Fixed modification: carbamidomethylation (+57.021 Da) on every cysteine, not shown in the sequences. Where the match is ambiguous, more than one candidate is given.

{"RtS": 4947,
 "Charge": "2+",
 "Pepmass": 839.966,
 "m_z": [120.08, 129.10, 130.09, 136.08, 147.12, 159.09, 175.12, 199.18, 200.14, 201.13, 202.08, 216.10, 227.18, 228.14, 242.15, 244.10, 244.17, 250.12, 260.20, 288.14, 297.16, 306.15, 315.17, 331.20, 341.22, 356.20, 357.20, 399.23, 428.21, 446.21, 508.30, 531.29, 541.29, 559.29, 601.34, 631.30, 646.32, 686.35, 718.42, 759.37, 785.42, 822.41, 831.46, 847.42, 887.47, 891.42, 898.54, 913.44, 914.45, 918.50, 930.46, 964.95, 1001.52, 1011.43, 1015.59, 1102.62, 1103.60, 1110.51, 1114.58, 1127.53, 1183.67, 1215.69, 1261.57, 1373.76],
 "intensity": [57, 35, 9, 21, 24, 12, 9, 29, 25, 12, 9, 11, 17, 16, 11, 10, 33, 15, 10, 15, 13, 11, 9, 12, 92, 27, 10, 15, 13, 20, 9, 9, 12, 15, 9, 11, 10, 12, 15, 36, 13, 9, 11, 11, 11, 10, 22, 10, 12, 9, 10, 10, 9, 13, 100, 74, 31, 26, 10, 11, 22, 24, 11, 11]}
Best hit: SAFGTLSPSLGNSSILK
Estimated confidence: fairly high, 90%
PTMs: none
Molecular formula: C74H123N19O25
Monoisotopic mass: 1677.8938 Da
Share of listed intensity explained: 39%
Cleavages seen: 7 of 16
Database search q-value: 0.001
Source protein: Nuclear pore complex protein Nup153 (NUP153, P49790)
Neutral mass: 1677.917 Da
Residues the ladder does not order: S1-F3, G4-T5, P8-L10, G11-I15
Fragment annotation:
147.12,y1
260.20,y2
718.42,y7
1015.59,y10
508.30,y10^2
1102.62,y11
1215.69,y12
1373.76,y14
306.15,b3
129.10,y1-H2O
130.09,y1-NH3
288.14,b3-H2O
446.21,b5-H2O
559.29,b6-H2O
646.32,b7-H2O
1114.58,b12-H2O
831.46,precursor-NH3^2
399.23,internal TLSP
120.08,immonium F

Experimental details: This one is from Homo sapiens. Sample conditions: strain: HK-2; material: cells. Digested with trypsin. Run on Q Exactive, fragmented with HCD.